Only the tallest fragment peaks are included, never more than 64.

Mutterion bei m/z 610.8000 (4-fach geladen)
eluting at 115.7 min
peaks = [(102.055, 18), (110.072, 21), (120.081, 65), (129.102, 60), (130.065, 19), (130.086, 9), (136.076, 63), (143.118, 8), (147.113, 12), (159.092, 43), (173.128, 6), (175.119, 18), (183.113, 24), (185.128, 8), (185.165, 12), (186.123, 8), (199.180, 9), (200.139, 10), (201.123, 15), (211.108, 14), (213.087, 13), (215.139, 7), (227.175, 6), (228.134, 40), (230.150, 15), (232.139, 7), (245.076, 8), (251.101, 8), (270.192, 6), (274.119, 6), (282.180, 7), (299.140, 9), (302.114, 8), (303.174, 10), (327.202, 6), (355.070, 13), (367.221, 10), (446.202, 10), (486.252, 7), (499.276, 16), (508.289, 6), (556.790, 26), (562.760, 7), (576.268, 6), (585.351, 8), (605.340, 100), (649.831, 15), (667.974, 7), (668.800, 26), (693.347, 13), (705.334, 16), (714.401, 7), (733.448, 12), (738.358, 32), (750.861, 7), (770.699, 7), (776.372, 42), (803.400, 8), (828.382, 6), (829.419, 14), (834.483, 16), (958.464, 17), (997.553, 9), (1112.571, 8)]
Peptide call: LNVIRNDN(+0.98)DSWDYTKPYLGR
Conf.: low
Other contenders: LNVIRN(+0.98)DNDSWDYTKPYLGR, low
Protein match: Heterogeneous nuclear ribonucleoprotein L-like (HNRNPLL, Q8WVV9) | Protein's organism: Homo sapiens | Observed mass: 2439.171 Da
What each peak is, assuming the first:
136.08 → Y immonium
159.09 → W immonium
175.12 → y1
200.14 → a2
211.11 → b2-NH3
228.13 → b2
230.15 → int TK
232.14 → y2
270.19 → int IR
274.12 → int SW
302.11 → int WD
303.17 → y5^2
327.20 → b3
367.22 → y6^2
499.28 → y8^2
508.29 → y4
556.79 → y9^2
605.34 → y5
649.83 → y10^2
693.35 → y11^2
705.33 → y17^3
738.36 → y18^3
750.86 → y12^2
776.37 → y19^3
834.48 → y7
997.55 → y8
1112.57 → y9

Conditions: Source organism: Homo sapiens. Sample conditions: material: prostate tissue, formalin-fixed paraffin-embedded; method: Super-SILAC spike-in standard, SAX fractionation, Q Exactive; extract: whole cell protein extract, FASP digest. The proteins were cleaved with trypsin. MS/MS fragmentation: HCD.